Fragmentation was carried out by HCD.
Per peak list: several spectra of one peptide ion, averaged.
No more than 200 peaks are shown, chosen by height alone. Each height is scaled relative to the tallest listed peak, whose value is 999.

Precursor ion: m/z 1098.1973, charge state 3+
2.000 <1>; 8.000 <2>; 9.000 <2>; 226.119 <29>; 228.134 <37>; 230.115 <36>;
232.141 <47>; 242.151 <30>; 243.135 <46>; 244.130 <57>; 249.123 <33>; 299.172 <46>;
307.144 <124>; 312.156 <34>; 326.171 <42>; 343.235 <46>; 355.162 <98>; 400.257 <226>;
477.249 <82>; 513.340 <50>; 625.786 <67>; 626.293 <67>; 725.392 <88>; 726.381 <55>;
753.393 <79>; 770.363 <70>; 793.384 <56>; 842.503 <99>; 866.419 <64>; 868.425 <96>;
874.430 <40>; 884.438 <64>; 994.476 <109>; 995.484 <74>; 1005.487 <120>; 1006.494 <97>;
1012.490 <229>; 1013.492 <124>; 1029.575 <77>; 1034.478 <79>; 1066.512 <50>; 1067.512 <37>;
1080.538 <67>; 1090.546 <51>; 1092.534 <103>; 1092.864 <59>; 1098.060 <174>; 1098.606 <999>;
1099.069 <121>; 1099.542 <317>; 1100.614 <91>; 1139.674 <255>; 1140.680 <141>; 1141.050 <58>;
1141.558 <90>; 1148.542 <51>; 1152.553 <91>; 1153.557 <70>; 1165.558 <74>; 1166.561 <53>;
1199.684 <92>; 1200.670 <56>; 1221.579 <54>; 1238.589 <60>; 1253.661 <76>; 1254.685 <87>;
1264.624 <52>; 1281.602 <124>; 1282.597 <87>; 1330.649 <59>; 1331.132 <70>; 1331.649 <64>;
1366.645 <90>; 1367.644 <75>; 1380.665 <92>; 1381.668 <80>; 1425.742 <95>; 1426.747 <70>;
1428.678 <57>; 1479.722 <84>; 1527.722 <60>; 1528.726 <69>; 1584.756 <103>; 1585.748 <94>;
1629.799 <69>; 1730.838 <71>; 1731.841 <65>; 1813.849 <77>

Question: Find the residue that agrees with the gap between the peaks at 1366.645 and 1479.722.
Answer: The gap equals 113.077 and corresponds to leucine or isoleucine (L/I), which has a residue mass of 113.084.

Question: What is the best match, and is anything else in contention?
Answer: EFGLWHLEPEQITQGFVEFHDYLGLC[Carbamidomethyl]K, 0.99

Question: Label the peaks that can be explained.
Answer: 230.115 [internal TQ] | 242.151 [internal QI] | 243.135 [internal LE] | 249.123 [a2] | 307.144 [y2] | 355.162 [internal PEQ] | 477.249 [y4] | 753.393 [y6] | 770.363 [b6] | 868.425 [y7] | 874.430 [b15-H2O++] | 994.476 [b8-H2O] | 995.484 [b8-H2O M+1] | 1005.487 [y8] | 1006.494 [y8 M+1] | 1012.490 [b8] | 1013.492 [b8 M+1] | 1092.534 [y18++] | 1141.050 [y19++] | 1141.558 [y19++ M+1] | 1152.553 [y9] | 1153.557 [y9 M+1] | 1238.589 [b10] | 1281.602 [y10] | 1282.597 [y10 M+1] | 1330.649 [y22++] | 1331.132 [y22++ M+1] | 1331.649 [y22++ M+2] | 1366.645 [b11] | 1367.644 [b11 M+1] | 1380.665 [y11] | 1381.668 [y11 M+1] | 1428.678 [b24-NH3++] | 1479.722 [b12] | 1527.722 [y12] | 1528.726 [y12 M+1] | 1584.756 [y13] | 1585.748 [y13 M+1] | 1813.849 [y15]

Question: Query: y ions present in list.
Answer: y2, y4, y6, y7, y8, y9, y10, y11, y12, y13, y15, y18, y19 and y22.

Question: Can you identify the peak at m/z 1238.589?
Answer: Identity of m/z 1238.589: b10 - the first 10 residues (EFGLWHLEPE), charge 1+.

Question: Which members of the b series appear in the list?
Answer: b6, b8, b10, b11 and b12.